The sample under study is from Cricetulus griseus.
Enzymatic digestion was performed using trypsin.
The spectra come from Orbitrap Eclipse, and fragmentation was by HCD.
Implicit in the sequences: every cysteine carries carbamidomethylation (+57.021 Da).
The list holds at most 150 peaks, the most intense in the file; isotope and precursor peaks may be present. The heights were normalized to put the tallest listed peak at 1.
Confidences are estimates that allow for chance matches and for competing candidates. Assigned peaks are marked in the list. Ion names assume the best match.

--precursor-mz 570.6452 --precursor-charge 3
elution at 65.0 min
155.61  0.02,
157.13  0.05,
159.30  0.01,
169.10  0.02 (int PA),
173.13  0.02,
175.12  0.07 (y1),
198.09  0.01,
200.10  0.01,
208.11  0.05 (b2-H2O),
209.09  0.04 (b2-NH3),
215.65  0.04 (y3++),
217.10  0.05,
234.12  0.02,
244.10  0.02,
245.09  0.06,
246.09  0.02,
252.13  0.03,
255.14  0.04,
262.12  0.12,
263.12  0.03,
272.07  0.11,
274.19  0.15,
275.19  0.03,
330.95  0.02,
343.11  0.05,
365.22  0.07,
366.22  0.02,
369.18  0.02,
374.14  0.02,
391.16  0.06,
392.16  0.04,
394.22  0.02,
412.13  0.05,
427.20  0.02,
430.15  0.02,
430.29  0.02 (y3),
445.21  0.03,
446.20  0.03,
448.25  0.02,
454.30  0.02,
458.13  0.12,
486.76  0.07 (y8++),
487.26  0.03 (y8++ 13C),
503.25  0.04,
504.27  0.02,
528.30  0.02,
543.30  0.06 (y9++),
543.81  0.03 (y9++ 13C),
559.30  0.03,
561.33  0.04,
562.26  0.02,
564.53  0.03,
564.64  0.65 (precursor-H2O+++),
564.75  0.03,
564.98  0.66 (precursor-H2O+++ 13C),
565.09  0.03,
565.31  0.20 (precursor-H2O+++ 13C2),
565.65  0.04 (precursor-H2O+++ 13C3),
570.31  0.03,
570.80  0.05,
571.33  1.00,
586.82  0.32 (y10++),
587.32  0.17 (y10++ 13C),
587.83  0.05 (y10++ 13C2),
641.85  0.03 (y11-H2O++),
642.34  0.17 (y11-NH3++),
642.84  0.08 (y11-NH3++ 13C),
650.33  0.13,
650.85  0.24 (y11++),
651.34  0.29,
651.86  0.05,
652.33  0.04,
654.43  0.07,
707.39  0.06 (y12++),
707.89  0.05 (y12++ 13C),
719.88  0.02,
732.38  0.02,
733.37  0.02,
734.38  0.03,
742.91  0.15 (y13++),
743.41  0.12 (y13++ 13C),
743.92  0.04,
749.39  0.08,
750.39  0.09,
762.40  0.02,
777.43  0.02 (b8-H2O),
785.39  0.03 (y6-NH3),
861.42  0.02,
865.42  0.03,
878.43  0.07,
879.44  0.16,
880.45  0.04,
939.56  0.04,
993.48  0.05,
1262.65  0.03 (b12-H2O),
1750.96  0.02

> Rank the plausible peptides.
QPALQSLGLQEDVRR
Match confidence: confident, 99%
Competing matches: none found

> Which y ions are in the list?
y1, y3, y8, y9, y10, y11, y12 and y13.

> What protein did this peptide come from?
tRNA (32-2'-O)-methyltransferase regulator THADA (Thada, A0A9J7G4P3), residues 1504 to 1518 (other genes whose proteins hold it: 1).

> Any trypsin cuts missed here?
Yes: after R14 (1 in all).

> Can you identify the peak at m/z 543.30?
Ion: y9++. m/z: 543.30. Corresponds to the last 9 residues (LGLQEDVRR), charge 2+.